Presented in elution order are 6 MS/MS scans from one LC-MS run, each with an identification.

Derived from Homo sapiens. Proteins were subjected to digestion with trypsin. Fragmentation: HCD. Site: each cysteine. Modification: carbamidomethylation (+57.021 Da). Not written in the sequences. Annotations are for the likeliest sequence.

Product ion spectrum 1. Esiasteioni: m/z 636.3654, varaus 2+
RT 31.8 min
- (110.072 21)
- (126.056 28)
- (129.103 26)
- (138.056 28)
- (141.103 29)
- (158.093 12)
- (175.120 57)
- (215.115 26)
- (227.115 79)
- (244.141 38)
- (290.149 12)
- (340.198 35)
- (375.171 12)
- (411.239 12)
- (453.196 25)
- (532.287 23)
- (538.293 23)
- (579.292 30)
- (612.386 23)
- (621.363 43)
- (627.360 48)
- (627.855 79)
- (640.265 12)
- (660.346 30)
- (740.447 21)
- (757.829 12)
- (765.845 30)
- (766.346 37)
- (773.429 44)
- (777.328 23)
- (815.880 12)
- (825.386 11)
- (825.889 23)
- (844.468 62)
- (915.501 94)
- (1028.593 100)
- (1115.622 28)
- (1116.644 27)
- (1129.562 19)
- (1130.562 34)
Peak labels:
y(1)+ +R 175.120
y(5)+ 532.287
y(6)+ +Q 660.346
y(7)+ +L 773.429
y(8)+ +A 844.468
y(9)+ +A 915.501
y(10)+ +L 1028.593
b(2)+ +SR 244.141
b(6)+ 612.386
b(7)+ +Q 740.447
y(1)-NH3+ 158.093
y(2)-NH3+ 215.115
b(2)-NH3+ 227.115
b(3)-NH3+ 340.198
b(4)-NH3+ 411.239
prec-H2O++ 627.360
prec-NH3++ 627.855
Matches:
* SRLAALQNSVGR - 99%
PTMs: none; Intensity explained: 59%; Bond coverage: 7 of 11

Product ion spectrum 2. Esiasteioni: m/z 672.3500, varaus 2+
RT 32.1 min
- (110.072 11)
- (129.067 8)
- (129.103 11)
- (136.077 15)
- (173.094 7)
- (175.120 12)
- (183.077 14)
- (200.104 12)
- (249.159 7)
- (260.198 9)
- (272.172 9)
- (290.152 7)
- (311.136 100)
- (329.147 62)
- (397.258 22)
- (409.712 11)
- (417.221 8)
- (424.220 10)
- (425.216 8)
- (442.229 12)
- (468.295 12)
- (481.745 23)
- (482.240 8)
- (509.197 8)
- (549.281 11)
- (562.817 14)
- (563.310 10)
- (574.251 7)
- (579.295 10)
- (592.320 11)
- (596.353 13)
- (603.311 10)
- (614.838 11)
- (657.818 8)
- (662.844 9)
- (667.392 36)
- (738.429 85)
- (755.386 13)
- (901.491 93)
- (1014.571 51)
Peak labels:
y(2)+ +LK 260.198
y(3)+ +H 397.258
y(4)+ +A 468.295
y(5)+ +Q 596.353
y(6)+ +A 667.392
y(7)+ +A 738.429
y(8)+ +Y 901.491
y(9)+ +L 1014.571
b(3)+ +EAQ 329.147
b(4)+ +L 442.229
y(1)-H2O+ 129.103
y(10)-NH3++ 563.310
b(2)-H2O+ 183.077
b(3)-H2O+ 311.136
b(4)-H2O+ 424.220
a(2)+ 173.094
int(AQ) 200.104
imm(H) 110.072
imm(Y) 136.077
Matches:
* EAQLYAAQAHLK as its M+1 isotope - 90%
PTMs: none; Intensity explained: 73%; Bond coverage: 8 of 11

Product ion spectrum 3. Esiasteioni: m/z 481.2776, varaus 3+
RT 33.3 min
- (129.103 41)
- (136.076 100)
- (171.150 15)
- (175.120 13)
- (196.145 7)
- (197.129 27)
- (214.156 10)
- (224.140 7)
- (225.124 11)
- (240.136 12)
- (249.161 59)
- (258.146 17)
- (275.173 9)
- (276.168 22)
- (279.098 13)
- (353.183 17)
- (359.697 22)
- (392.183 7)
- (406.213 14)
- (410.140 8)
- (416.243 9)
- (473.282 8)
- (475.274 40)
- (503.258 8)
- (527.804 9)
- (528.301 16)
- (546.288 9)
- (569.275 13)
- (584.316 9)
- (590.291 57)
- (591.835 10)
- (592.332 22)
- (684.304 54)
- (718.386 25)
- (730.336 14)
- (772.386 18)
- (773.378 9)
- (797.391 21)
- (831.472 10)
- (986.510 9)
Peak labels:
y(1)+ +R 175.120
y(2)+ +T 276.168
y(5)+ +GQE 590.291
y(6)+ +K 718.386
y(6)++ 359.697
y(7)+ +L 831.472
y(7)++ 416.243
y(9)-H2O++ 527.804
y(9)-NH3++ 528.301
y(10)-H2O++ 591.835
y(10)-NH3++ 592.332
b(2)-H2O+ 224.140
b(2)-NH3+ 225.124
b(3)-NH3+ 353.183
a(2)+ 214.156
prec-H2O+++ 475.274
Matches:
* QLQQLLKGQETR - 90%
PTMs: none; Intensity explained: 37%; Bond coverage: 5 of 11

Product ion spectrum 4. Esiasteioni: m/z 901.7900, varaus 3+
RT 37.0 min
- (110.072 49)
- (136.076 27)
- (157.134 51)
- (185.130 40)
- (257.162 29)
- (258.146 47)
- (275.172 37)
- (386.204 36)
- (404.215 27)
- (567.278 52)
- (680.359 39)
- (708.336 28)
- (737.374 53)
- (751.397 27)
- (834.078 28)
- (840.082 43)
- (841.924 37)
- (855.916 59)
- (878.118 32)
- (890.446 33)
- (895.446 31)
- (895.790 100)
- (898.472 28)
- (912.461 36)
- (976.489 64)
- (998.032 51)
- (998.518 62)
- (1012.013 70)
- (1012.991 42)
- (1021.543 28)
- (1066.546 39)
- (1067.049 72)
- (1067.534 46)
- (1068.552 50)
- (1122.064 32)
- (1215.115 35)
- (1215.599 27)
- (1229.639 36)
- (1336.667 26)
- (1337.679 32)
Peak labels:
y(2)+ +QK 275.172
y(3)+ +E 404.215
y(4)+ +Y 567.278
y(5)+ +L 680.359
y(6)+ +A 751.397
y(11)+ 1336.667
y(12)++ +H 737.374
y(17)++ 998.032
y(18)++ +H 1066.546
y(21)+++ +EEQ 840.082
b(2)+ +AL 185.130
b(6)+ 708.336
b(9)+ +SLL 1021.543
b(11)+ +HA 1229.639
b(15)++ 855.916
b(16)++ +L 912.461
b(17)++ +Q 976.489
b(18)++ +A 1012.013
b(19)++ +L 1068.552
y(2)-H2O+ 257.162
y(2)-NH3+ 258.146
y(3)-H2O+ 386.204
y(19)-NH3++ 1122.064
b(8)-H2O+ 890.446
a(2)+ 157.134
prec-H2O+++ 895.446
prec-NH3+++ 895.790
imm(H) 110.072
imm(Y) 136.076
y(18)++ 13C 1067.049
y(11)+ 13C 1337.679
Matches:
* ALEEQHSLLHAHSEQLQALYEQK as its M+1 isotope - 85%
PTMs: none; Intensity explained: 80%; Bond coverage: 13 of 22

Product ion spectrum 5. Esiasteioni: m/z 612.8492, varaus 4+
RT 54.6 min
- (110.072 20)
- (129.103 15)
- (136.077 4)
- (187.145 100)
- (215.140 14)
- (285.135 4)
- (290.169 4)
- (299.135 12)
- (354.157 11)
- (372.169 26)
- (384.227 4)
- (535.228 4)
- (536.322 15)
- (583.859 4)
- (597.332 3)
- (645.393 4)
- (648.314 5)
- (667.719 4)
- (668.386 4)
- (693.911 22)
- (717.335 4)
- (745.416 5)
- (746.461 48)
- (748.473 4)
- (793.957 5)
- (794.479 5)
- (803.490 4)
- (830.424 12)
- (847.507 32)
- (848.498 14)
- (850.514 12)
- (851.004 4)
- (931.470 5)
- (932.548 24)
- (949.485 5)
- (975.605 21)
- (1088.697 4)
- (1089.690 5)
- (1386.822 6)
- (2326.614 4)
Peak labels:
y(4)+ 536.322
y(6)+ +PI 746.461
y(7)+ +T 847.507
y(8)+ +K 975.605
y(9)+ +L 1088.697
y(11)++ +SN 645.393
y(12)+ +P 1386.822
y(12)++ 693.911
y(15)++ +LSL 850.514
y(19)+++ 745.416
b(2)+ +TI 215.140
b(8)+ 949.485
b(8)-H2O+ 931.470
a(2)+ 187.145
int(FH) 285.135
int(PSN) 299.135
int(SFH-H2O) 354.157
int(SFH) 372.169
imm(H) 110.072
imm(Y) 136.077
Matches:
* TISFHYLSLPSNLKTPITLFR - 99%
PTMs: none; Intensity explained: 74%; Bond coverage: 10 of 20

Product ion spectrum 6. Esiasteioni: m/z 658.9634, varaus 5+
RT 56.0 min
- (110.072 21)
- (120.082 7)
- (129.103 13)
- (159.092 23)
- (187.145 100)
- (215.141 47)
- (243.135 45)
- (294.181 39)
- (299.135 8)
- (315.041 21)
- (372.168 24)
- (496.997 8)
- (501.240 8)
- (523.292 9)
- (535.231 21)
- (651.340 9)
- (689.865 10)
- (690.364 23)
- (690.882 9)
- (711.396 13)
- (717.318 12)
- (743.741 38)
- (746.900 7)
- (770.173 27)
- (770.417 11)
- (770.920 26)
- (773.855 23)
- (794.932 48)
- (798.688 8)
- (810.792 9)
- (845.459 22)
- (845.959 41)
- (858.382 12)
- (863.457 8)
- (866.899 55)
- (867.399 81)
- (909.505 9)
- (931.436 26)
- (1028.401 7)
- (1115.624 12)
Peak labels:
y(13)++ 689.865
y(15)++ +PI 794.932
y(16)++ +T 845.459
y(17)++ +K 909.505
y(20)+++ +SNL 711.396
y(21)+++ +P 743.741
b(2)+ +TI 215.141
b(21)+++ 810.792
a(2)+ 187.145
int(PSN) 299.135
int(SFH) 372.168
int(SFHY) 535.231
imm(H) 110.072
imm(F) 120.082
y(16)++ 13C 845.959
Matches:
* TISFHYLSLPSNLKTPITLFRMATASAPGR - 90%
PTMs: none; Intensity explained: 44%; Bond coverage: 8 of 29